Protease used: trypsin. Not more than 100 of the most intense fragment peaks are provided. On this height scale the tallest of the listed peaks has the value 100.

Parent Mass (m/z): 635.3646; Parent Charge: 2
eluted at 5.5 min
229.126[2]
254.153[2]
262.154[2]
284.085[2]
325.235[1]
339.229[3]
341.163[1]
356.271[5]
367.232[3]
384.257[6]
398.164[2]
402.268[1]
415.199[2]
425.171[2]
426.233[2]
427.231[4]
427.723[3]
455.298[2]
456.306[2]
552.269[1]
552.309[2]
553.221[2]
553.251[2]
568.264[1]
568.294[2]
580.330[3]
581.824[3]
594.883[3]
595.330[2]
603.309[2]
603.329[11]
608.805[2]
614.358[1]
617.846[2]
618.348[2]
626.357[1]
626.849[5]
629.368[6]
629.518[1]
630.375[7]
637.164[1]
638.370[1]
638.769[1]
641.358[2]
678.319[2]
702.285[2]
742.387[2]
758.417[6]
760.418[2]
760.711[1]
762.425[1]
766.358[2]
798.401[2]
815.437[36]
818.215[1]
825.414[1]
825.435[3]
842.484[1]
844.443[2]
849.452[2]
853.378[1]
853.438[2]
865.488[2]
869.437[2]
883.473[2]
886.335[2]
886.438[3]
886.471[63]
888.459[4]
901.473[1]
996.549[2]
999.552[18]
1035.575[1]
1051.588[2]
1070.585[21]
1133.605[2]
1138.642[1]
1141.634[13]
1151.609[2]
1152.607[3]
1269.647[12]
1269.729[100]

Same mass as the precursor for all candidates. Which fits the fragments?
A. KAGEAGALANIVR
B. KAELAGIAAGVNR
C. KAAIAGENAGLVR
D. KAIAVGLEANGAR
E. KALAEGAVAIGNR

Choose C, KAAIAGENAGLVR. Matching the b and y ions to the spectrum gives 4 for A, 2 for B, 12 for C, 4 for D and 6 for E.

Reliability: 0.99
Identified fragments: {"parent": 1269.729, "y9": 886.471, "y8": 815.437, "y11": 1070.585, "y10": 999.552, "y12": 1141.634, "y6": 629.368, "y7": 758.417, "b4": 384.257, "parent-NH3 2+": 626.849, "b4-NH3": 367.232, "b3-NH3": 254.153, "b5": 455.298, "y8-NH3": 798.401, "b7": 641.358, "y9-NH3": 869.437, "b11": 996.549, "b10": 883.473, "parent-H2O 2+": 626.357}